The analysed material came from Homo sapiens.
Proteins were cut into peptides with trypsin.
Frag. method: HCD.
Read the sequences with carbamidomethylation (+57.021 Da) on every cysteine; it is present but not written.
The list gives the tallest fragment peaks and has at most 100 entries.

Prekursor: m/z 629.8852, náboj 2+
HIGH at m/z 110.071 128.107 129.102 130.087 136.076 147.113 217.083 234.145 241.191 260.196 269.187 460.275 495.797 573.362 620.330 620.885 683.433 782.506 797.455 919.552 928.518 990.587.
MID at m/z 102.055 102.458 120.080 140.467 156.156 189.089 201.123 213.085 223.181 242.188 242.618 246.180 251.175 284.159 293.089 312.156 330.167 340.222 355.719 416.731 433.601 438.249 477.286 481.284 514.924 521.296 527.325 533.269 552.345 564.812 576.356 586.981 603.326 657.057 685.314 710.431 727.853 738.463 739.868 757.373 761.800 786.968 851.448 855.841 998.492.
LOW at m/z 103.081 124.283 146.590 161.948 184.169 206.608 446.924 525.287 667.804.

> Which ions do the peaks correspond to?
Imm-H at 110.071, a1 at 128.107, y1-H2O at 129.102, y1-NH3 at 130.087, y1 at 147.113, y2 at 234.145, a2 at 241.191, b2-H2O at 251.175, b2 at 269.187, b3 at 340.222, y8(2+) at 460.275, b4 at 477.286, y9(2+) at 495.797, y5 at 527.325, y10(2+) at 552.345, b5 at 576.356, p-H2O(2+) at 620.885, y6 at 683.433, y8 at 919.552, y9 at 990.587

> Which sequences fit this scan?
[Acetyl]-LLAHVRPPVSK (confidence 99%)